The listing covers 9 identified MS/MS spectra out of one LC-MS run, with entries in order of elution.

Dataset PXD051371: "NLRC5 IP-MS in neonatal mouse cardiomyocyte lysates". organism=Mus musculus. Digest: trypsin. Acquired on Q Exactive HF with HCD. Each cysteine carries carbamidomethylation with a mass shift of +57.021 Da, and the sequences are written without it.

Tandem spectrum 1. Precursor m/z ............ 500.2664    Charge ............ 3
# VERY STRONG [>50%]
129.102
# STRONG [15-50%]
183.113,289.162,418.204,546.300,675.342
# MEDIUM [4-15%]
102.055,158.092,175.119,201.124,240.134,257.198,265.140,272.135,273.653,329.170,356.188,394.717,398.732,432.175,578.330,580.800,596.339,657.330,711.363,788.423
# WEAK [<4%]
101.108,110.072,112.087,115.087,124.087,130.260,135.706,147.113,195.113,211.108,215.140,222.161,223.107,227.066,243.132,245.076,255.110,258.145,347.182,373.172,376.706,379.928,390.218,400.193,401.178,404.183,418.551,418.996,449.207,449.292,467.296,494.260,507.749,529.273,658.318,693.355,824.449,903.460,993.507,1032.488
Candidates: {"VGTLENPLEKDQR": "98%"}
Mods: none; Explained intensity: 64%; Protein match: Fibrocystin (Pkhd1, E9PZ36); Protein positions: 2807-2819; Order taken from the database: V1-T3, L4-P7, D11-Q12
What each peak is: {"101.108": "Imm-K", "102.055": "Imm-E", "112.087": "Imm-R-NH3", "129.102": "a2", "158.092": "y1-NH3", "175.119": "y1", "215.140": "internal-TL", "240.134": "b3-H2O", "243.132": "internal-LE", "258.145": "b3", "265.140": "y4-NH3++", "273.653": "y4++", "329.170": "y5-H2O++", "373.172": "internal-EKD", "394.717": "y6++", "400.193": "y3-H2O", "401.178": "y3-NH3", "418.204": "y3", "494.260": "p-H2O+++", "529.273": "y4-NH3", "546.300": "y4", "657.330": "y5-H2O", "658.318": "y5-NH3", "675.342": "y5", "693.355": "b7-H2O", "711.363": "b7", "788.423": "y6", "824.449": "b8"}

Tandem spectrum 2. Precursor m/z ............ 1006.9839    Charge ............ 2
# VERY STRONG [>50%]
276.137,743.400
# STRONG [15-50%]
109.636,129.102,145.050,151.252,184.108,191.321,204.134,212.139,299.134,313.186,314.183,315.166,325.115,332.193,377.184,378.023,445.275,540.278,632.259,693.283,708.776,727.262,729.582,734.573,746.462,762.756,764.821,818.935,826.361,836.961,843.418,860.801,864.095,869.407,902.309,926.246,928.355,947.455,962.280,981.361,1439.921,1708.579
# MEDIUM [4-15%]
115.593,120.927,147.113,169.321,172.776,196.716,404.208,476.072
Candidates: {"M(ox)KTATDEAYKDPSNLQGK": "90%"}
Mods: oxidation on M1; Explained intensity: 39%; Protein match: Spectrin alpha chain, non-erythrocytic 1 (Sptan1, P16546); Protein positions: 593-610; Order taken from the database: M1-K2, A4-D11, P12-N14
What each peak is: {"129.102": "y1-H2O", "147.113": "y1", "204.134": "y2", "212.139": "b2-CH4SO", "276.137": "b2", "299.134": "internal-PSN", "313.186": "b3-CH4SO", "314.183": "y3-H2O", "315.166": "y3-NH3", "332.193": "y3", "377.184": "b3", "445.275": "y4", "540.278": "internal-PSNLQ", "743.400": "y7", "869.407": "y16++"}

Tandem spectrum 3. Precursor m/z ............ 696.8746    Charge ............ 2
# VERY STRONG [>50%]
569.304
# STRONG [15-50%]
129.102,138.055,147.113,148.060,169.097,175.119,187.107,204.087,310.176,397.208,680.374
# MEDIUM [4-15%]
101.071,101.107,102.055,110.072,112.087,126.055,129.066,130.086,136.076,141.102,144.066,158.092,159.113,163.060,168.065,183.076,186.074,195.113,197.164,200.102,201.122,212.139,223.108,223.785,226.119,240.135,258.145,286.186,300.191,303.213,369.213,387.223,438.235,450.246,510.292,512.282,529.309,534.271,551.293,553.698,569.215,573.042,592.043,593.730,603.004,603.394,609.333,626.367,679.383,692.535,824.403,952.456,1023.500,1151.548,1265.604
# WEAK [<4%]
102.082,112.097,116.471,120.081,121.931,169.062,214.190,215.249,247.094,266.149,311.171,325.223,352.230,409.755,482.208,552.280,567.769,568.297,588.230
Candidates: {"KLQAQMKDFQR": "90%"}
Mods: none; Explained intensity: 12%; Protein match: Myosin-11 (Myh11, O08638); Protein positions: 1649-1659; Order taken from the database: K1-L2, M6-D8, F9-Q10
What each peak is: {"101.071": "Imm-Q", "101.107": "a1", "112.087": "Imm-R-NH3", "120.081": "Imm-F", "158.092": "y1-NH3", "175.119": "y1", "214.190": "a2", "352.230": "b3-H2O", "450.246": "y3", "567.769": "y9-NH3++", "824.403": "y6", "952.456": "y7", "1023.500": "y8", "1151.548": "y9"}

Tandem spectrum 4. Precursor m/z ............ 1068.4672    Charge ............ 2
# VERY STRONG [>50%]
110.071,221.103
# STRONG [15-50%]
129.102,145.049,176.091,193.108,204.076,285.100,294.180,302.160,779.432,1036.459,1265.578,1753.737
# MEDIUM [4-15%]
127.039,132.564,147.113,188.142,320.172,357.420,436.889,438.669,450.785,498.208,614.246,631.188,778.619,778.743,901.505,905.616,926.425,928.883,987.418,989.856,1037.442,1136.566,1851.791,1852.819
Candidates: {"HM(ox)VNEEDENQDRETVFK": "90%"}
Mods: oxidation on M2; Explained intensity: 51%; Protein match: Nexilin (Nexn, Q7TPW1); Protein positions: 218-234; Order taken from the database: H1-M2, V3-N4, E5-E8, N9-D11, R12-V15
What each peak is: {"110.071": "Imm-H", "129.102": "y1-H2O", "147.113": "y1", "221.103": "b2-CH4SO", "285.100": "b2", "294.180": "y2", "320.172": "b3-CH4SO", "498.208": "b4", "779.432": "y6", "926.425": "y15++", "1036.459": "p-CH4SO++", "1136.566": "y9"}

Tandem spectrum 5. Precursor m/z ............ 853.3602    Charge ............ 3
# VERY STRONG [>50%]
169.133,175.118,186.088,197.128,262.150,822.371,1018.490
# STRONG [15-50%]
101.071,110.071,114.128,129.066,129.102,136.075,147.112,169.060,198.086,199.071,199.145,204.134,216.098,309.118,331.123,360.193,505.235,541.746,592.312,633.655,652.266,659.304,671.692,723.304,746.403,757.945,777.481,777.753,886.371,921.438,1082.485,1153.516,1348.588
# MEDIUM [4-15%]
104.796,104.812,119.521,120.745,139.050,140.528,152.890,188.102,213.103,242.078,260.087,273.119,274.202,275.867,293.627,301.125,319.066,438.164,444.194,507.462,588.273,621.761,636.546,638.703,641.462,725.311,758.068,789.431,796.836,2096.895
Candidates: {"GQNTDSAEQSQGSDAPVYAM(ox)QDSR": "90%"}
Mods: oxidation on M20; Explained intensity: 44%; Protein match: Xin actin-binding repeat-containing protein 1 (Xirp1, O70373); Protein positions: 471-494; Order taken from the database: G1-Q2, N3-D14, P16-V17, Q21-D22
What each peak is: {"101.071": "Imm-Q", "136.075": "Imm-Y", "169.060": "b2-NH3", "175.118": "y1", "186.088": "b2", "260.087": "internal-GSD", "262.150": "y2", "273.119": "internal-SQG", "331.123": "internal-NTD", "505.235": "y4", "541.746": "y9++", "588.273": "y5-CH4SO", "652.266": "y5", "659.304": "y6-CH4SO", "723.304": "y6", "822.371": "y7-CH4SO", "886.371": "y7", "921.438": "y8-CH4SO", "1018.490": "y9-CH4SO", "1082.485": "y9", "1153.516": "y10"}

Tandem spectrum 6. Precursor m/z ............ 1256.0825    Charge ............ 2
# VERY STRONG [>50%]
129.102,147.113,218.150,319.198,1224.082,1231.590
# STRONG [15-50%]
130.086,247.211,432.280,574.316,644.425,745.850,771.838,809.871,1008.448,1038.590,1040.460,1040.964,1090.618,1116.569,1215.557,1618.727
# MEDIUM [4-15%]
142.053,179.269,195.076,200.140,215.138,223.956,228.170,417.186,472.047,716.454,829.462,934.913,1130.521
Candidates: {"VKEMTERLEDEEEM(ox)NAELTAK": "90%"}
Mods: oxidation on M14; Explained intensity: 61%; Order taken from the database: V1-K2, E3-E9, M14-E17
What each peak is: {"129.102": "y1-H2O", "130.086": "y1-NH3", "147.113": "y1", "200.140": "y2-H2O", "215.138": "internal-LT", "218.150": "y2", "228.170": "b2", "319.198": "y3", "432.280": "y4", "809.871": "b13++", "1116.569": "b9", "1224.082": "p-CH4SO++", "1231.590": "b10", "1618.727": "b13"}

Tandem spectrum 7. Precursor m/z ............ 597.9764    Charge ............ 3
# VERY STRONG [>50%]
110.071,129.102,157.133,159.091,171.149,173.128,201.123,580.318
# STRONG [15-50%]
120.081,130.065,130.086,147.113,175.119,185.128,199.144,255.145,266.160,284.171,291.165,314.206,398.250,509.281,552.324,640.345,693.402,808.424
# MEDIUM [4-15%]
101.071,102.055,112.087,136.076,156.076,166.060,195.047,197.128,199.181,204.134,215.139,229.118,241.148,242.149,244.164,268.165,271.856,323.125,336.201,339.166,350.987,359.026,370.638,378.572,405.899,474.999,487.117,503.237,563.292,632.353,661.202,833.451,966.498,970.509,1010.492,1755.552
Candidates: {"(pyro)-QRLQALDTGWNELHK": "99%"}
Mods: cyclisation to pyroglutamate on the N-terminus; Explained intensity: 44%; Protein match: Spectrin beta chain, non-erythrocytic 1 (Sptbn1, Q62261); Protein positions: 1142-1156; Order taken from the database: Q1-Q4, T8-G9, N11-L13
What each peak is: {"101.071": "Imm-Q", "102.055": "Imm-E", "110.071": "Imm-H", "112.087": "Imm-R-NH3", "129.102": "y1-H2O", "130.086": "y1-NH3", "147.113": "y1", "159.091": "Imm-W", "255.145": "b4++", "266.160": "y2-H2O", "284.171": "y2", "398.250": "internal-RLQ", "509.281": "b4", "552.324": "a5", "563.292": "b5-NH3", "580.318": "b5", "640.345": "y5", "693.402": "b6", "808.424": "b7", "966.498": "b9"}

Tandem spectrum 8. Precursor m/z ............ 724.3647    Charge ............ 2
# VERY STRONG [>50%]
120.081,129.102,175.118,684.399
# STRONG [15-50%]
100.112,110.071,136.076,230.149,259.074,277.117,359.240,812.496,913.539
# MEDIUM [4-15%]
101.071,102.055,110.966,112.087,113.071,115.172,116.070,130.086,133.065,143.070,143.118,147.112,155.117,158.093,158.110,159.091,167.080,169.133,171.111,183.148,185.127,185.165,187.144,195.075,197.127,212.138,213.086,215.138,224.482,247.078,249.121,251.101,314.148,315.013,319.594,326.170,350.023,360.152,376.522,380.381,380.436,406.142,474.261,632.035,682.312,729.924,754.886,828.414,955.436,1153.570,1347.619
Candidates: {"(pyro)-QM(ox)FETKPLDALR": "99%"}
Mods: cyclisation to pyroglutamate on the N-terminus and oxidation on M2; Explained intensity: 40%; Protein match: Xin actin-binding repeat-containing protein 1 (Xirp1, O70373); Protein positions: 158-169; Order taken from the database: Q1-M2, P7-L8, A10-L11
What each peak is: {"101.071": "Imm-Q", "102.055": "Imm-E", "112.087": "Imm-R-NH3", "120.081": "Imm-F", "158.093": "y1-NH3", "175.118": "y1", "195.075": "b2-CH4SO", "259.074": "b2", "326.170": "internal-PLD", "359.240": "y3", "406.142": "b3", "474.261": "y4", "684.399": "y6", "812.496": "y7", "913.539": "y8"}

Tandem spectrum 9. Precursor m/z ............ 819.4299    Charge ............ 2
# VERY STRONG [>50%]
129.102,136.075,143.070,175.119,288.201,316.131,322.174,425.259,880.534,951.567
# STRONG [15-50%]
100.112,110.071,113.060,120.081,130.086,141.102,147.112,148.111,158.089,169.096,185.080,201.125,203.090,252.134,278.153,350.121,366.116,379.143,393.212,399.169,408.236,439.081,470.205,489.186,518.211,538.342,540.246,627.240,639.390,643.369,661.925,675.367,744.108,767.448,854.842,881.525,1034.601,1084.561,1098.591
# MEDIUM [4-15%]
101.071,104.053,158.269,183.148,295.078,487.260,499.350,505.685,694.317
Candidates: {"(pyro)-QLPAM(ox)M(ox)ALQTLHLR": "99%"}
Mods: cyclisation to pyroglutamate on the N-terminus, oxidation on M5 and oxidation on M6; Explained intensity: 43%; Protein match: Protein flightless-1 homolog (Flii, Q9JJ28); Protein positions: 193-206; Order taken from the database: Q1-P3
What each peak is: {"101.071": "Imm-Q", "104.053": "Imm-M", "110.071": "Imm-H", "158.089": "y1-NH3", "175.119": "y1", "288.201": "y2", "316.131": "internal-PAM(ox)", "322.174": "b3", "393.212": "b4", "408.236": "y3-NH3", "425.259": "y3", "538.342": "y4", "540.246": "b5", "639.390": "y5", "694.317": "b7-CH4SO", "767.448": "y6", "880.534": "y7", "951.567": "y8", "1034.601": "y9-CH4SO"}